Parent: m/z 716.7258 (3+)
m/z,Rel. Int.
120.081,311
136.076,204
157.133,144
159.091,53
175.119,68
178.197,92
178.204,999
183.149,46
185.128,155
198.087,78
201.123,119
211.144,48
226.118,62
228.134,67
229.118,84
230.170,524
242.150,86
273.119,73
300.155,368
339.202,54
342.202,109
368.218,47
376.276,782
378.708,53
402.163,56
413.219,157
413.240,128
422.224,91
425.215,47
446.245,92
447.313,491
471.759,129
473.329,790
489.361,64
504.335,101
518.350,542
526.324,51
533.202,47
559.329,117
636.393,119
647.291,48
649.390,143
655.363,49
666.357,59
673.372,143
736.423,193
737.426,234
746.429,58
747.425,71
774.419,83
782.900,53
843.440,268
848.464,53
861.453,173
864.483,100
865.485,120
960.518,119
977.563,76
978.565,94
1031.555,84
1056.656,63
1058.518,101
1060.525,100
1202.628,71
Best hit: ALDLLMESNAIIQSMAAK[TMT6plex]
ID confidence: confident
Modified residues: a TMT 6/10/11-plex tag on K18; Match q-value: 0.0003; Species: Mus musculus; Measured neutral mass: 2147.156 Da; Order not shown by the fragments: A1-L2, M6-A10
Annotation: 376.276 (y1) | 447.313 (y2) | 518.350 (y3) | 649.390 (y4) | 736.423 (y5) | 864.483 (y6) | 977.563 (y7) | 185.128 (b2) | 300.155 (b3) | 413.240 (b4) | 526.324 (b5) | 1058.518 (b10) | 673.372 (y11-NH3 2+) | 157.133 (a2) | 273.119 (internal-SNA) | 342.202 (internal-LDL) | 402.163 (internal-ESNA) | 230.170 (cleaved tag)

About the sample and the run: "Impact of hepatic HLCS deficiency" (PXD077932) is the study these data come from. The biological source of the sample is Mus musculus. The digestion used trypsin. MS instrument: Orbitrap Fusion Lumos | fragmentation: HCD.